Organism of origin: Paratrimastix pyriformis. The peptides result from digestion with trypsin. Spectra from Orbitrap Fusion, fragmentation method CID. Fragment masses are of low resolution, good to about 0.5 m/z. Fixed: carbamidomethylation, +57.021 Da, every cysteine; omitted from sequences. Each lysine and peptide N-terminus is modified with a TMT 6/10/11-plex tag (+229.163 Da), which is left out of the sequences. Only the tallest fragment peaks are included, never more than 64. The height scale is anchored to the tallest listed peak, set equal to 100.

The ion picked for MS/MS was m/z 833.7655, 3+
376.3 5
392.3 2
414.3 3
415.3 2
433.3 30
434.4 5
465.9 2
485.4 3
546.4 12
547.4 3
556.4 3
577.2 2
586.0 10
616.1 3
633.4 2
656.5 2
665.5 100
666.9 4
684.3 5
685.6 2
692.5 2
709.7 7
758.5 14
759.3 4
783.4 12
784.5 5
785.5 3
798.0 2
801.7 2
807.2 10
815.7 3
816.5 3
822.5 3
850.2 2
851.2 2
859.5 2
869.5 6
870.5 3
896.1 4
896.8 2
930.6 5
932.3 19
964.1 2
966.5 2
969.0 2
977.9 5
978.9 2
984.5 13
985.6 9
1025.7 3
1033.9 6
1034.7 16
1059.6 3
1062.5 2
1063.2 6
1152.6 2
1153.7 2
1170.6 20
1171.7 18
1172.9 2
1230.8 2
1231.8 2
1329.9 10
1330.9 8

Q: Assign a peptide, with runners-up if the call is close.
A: AIAAGAVM(+15.99)EGNVWDCYLGK - 0.99

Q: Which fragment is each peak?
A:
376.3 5 y1
392.3 2 unassigned
414.3 3 b2
415.3 2 unassigned
433.3 30 y2
434.4 5 y2 iso1
465.9 2 unassigned
485.4 3 b3
546.4 12 y3
547.4 3 y3 iso1
556.4 3 b4
577.2 2 unassigned
586.0 10 y7^2
616.1 3 unassigned
633.4 2 unassigned
656.5 2 unassigned
665.5 100 b12^2
666.9 4 unassigned
684.3 5 b6
685.6 2 unassigned
692.5 2 unassigned
709.7 7 unassigned
758.5 14 b13^2
759.3 4 unassigned
783.4 12 b7
784.5 5 b7 iso1
785.5 3 unassigned
798.0 2 unassigned
801.7 2 unassigned
807.2 10 b14-H2O^2
815.7 3 unassigned
816.5 3 unassigned
822.5 3 unassigned
850.2 2 unassigned
851.2 2 unassigned
859.5 2 unassigned
869.5 6 y5
870.5 3 y5 iso1
896.1 4 b15^2
896.8 2 unassigned
930.6 5 b8
932.3 19 unassigned
964.1 2 unassigned
966.5 2 unassigned
969.0 2 unassigned
977.9 5 unassigned
978.9 2 unassigned
984.5 13 y6
985.6 9 y6 iso1
1025.7 3 unassigned
1033.9 6 unassigned
1034.7 16 unassigned
1059.6 3 b9
1062.5 2 unassigned
1063.2 6 unassigned
1152.6 2 y7-H2O
1153.7 2 y7-H2O iso1
1170.6 20 y7
1171.7 18 y7 iso1
1172.9 2 unassigned
1230.8 2 unassigned
1231.8 2 unassigned
1329.9 10 b12
1330.9 8 b12 iso1